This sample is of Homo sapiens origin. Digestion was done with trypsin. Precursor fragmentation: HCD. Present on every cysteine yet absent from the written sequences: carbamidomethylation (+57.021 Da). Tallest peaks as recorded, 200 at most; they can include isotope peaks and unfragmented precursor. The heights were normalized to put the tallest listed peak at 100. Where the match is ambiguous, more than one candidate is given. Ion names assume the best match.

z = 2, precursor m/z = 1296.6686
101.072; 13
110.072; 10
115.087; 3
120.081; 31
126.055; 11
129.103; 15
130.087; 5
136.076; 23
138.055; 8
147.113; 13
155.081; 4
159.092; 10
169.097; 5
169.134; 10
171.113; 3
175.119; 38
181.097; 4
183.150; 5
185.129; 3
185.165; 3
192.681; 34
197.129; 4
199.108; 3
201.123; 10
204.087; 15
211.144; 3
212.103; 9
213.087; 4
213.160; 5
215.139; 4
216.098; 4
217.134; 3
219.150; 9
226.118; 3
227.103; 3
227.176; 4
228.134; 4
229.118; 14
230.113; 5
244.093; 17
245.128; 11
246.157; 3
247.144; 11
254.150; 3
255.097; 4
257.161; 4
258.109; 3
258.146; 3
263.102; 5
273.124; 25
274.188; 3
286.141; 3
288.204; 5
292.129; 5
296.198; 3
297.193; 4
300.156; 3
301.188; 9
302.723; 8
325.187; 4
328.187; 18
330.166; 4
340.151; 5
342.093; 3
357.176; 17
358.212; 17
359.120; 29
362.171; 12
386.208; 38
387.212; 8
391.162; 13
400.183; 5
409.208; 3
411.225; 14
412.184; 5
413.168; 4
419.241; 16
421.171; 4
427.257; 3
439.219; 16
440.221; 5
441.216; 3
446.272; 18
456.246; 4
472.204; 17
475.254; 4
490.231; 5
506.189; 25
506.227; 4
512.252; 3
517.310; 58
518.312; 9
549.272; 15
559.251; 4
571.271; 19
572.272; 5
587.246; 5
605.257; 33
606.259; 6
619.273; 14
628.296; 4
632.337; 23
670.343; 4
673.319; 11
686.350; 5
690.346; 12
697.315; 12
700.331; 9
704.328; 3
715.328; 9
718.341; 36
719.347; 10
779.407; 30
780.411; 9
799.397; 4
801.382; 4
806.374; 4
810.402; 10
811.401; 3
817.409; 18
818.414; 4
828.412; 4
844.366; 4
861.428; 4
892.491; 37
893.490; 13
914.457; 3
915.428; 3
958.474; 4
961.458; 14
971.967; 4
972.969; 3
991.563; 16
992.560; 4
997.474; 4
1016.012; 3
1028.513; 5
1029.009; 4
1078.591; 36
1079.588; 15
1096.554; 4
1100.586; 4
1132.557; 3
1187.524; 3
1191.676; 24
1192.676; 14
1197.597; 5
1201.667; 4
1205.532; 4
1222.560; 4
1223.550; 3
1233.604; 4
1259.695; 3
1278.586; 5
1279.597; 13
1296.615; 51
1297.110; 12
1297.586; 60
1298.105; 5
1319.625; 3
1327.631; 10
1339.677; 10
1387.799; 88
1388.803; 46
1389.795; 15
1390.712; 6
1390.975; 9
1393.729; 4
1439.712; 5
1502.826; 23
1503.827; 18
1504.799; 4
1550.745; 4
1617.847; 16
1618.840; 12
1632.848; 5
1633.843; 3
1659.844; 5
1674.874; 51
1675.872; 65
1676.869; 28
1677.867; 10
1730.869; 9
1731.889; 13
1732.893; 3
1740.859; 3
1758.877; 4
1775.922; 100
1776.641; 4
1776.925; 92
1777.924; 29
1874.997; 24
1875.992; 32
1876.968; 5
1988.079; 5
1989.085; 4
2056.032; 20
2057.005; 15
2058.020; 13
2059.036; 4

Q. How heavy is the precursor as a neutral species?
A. 2591.323 Da, i.e. (m/z − 1.00728) × 2.

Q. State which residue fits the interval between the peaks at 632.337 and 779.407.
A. A difference of 147.070 is observed; it matches phenylalanine (F), residue mass 147.068.

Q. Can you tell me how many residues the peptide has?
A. It contains 24 residues.

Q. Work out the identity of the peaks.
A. y(1) +R (175.12), y(2) +L (288.20), y(4) +GT (446.27), y(5) +A (517.31), y(6) +D (632.34), y(7) +F (779.41), y(8) +L (892.49), y(9) +V (991.56), y(10) +S (1078.59), y(11) +L (1191.68), y(13) +PV (1387.80), y(14) +D (1502.83), y(15) +D (1617.85), y(16) +G (1674.87), y(17) +T (1775.92), y(18) +V (1875.00), y(19) +L (1988.08), b(2) +VF (247.14), b(3) +D (362.17), b(4) +Q (490.23), b(5) +D (605.26), b(6) +L (718.34), b(7) +V (817.41), b(11) (1205.53), b(5)-H2O (587.25), b(6)-H2O (700.33), b(7)-H2O (799.40), b(11)-H2O (1187.52), a(2) (219.15), a(6) (690.35), PV-CO internal (169.13), LV-CO internal (185.17), PV internal (197.13), VT internal (201.12), AGT-H2O internal (212.10), DP internal (213.09), LV internal (213.16), TL internal (215.14), DQ-CO internal (216.10), DL internal (229.12), AGT internal (230.11), DQ internal (244.09), VTG internal (258.15), FD internal (263.10), DLV internal (328.19), QDL internal (357.18), DQD internal (359.12), FDQ internal (391.16), QDLV internal (456.25), DQDL internal (472.20), VLFD internal (475.25), FDQD internal (506.19), immonium Q (101.07), immonium F (120.08), y(5) isotope (518.31), b(5) isotope (606.26), b(6) isotope (719.35), y(7) isotope (780.41), b(7) isotope (818.41), y(8) isotope (893.49), y(9) isotope (992.56), y(10) isotope (1079.59), y(11) isotope (1192.68), y(13) isotope (1388.80), y(13) 2nd isotope (1389.80), y(14) isotope (1503.83), y(15) isotope (1618.84), y(16) isotope (1675.87), y(16) 2nd isotope (1676.87), y(16) 3rd isotope (1677.87), y(17) isotope (1776.93), y(17) 2nd isotope (1777.92), y(18) isotope (1875.99), y(19) isotope (1989.09)

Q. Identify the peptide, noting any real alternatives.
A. VFDQDLVTGDDPVLSVLFDAGTLR, probability 99%

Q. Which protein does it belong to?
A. Cytosolic phospholipase A2 beta (PLA2G4B, P0C869), residues 80 to 103.